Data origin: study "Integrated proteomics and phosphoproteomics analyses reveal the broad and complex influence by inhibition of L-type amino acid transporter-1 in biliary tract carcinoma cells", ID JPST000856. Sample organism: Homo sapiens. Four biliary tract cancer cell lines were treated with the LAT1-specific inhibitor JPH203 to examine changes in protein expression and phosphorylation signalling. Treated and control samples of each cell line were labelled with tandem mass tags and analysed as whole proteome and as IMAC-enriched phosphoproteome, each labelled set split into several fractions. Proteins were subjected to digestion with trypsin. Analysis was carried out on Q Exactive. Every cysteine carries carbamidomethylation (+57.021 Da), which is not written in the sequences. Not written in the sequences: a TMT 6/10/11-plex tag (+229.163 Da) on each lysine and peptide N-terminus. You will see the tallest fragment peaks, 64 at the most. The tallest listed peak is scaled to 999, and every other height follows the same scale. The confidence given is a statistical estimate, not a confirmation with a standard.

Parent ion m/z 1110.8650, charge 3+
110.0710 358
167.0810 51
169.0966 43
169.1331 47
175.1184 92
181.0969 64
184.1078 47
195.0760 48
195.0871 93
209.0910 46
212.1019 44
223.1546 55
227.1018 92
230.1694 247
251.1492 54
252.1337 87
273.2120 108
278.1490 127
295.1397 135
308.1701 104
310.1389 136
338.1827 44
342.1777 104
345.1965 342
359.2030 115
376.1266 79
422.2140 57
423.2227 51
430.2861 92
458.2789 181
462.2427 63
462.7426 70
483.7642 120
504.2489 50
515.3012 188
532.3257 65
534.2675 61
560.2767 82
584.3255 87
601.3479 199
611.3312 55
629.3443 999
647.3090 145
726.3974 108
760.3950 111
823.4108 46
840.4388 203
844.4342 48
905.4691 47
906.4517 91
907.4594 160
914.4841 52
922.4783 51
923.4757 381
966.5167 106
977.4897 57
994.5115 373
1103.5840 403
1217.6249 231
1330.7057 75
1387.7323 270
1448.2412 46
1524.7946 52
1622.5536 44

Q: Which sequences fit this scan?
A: DLGNPNT[Phospho]APPT[Phospho]PELHGINPVFLSSNPSR
Assignment confidence: secure, 99%

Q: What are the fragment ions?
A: imm. H (110.0710); internal AP (169.0966); y1 (175.1184); internal NP-CO (184.1078); internal HG (195.0871); internal PE-H2O (209.0910); internal NP (212.1019); internal LH-CO (223.1546); internal PE (227.1018); cleaved tag (230.1694); internal LH (251.1492); internal LHG (308.1701); y3-NH3 (342.1777); b1 (345.1965); y3 (359.2030); internal PPT[Phospho] (376.1266); internal HGIN (422.2140); a2 (430.2861); b2 (458.2789); b3 (515.3012); internal PELHG (534.2675); y5 (560.2767); a4 (601.3479); b4-H2O (611.3312); b4 (629.3443); y6 (647.3090); b5 (726.3974); y7 (760.3950); b6-NH3 (823.4108); b6 (840.4388); y8 (907.4594); b7-H3PO4 (923.4757); b8-H3PO4 (994.5115); y10 (1103.5840); y11 (1217.6249); y12 (1330.7057); y13 (1387.7323); y14 (1524.7946)

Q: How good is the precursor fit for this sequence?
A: Error +1.4 ppm vs. calculated m/z 1110.8635.

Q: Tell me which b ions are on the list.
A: b1, b2, b3, b4, b5 and b6.

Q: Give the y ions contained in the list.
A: y1, y3, y5, y6, y7, y8, y10, y11, y12, y13 and y14.

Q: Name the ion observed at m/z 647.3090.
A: m/z: 647.3090 | Ion: y6 | Description: the last 6 residues (SSNPSR), charge 1+